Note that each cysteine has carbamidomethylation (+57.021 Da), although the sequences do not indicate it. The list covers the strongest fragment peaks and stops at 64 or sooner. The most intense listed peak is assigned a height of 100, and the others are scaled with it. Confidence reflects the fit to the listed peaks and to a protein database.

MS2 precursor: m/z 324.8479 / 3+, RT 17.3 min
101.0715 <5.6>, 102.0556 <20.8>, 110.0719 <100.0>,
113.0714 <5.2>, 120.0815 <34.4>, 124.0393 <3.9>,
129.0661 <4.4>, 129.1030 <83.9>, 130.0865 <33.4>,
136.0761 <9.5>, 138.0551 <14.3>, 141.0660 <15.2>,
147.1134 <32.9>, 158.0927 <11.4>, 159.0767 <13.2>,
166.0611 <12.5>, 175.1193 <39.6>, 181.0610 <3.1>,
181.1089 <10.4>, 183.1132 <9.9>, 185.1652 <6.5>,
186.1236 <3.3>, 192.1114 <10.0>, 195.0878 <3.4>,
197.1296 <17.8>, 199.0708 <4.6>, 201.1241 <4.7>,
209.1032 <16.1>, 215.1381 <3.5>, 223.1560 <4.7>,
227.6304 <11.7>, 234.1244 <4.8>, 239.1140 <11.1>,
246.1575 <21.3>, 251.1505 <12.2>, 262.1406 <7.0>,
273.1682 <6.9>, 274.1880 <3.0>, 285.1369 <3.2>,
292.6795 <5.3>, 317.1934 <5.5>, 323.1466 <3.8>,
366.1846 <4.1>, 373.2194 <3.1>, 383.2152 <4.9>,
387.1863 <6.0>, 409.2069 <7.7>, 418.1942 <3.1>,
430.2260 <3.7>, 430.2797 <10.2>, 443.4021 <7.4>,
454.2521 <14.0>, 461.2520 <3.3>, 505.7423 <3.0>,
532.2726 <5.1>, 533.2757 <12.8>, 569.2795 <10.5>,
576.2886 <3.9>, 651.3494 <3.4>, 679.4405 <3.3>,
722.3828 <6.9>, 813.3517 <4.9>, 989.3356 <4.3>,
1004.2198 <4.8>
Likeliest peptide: LHAGGKFDK, firm
Chemical formula: C44H69N13O12 | Calculated monoisotopic mass: 971.5189 Da | Explained intensity: 44% | Bond coverage: 6 of 8 | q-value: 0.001 | Neutral mass: 971.522 Da
Marked peaks:
  110.07 immonium H
  120.08 immonium F
  129.10 y1-H2O
  130.09 y1-NH3
  147.11 y1
  223.16 a2
  251.15 b2
  262.14 y2
  323.15 internal-HAGG
  409.21 y3
  430.23 y8++
  651.35 y6
  722.38 y7

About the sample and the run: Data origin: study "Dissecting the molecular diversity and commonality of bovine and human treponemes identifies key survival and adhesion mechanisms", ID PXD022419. Conditions of this sample: material: cell pellet. The sample was digested using trypsin. Spectrometer: Q Exactive.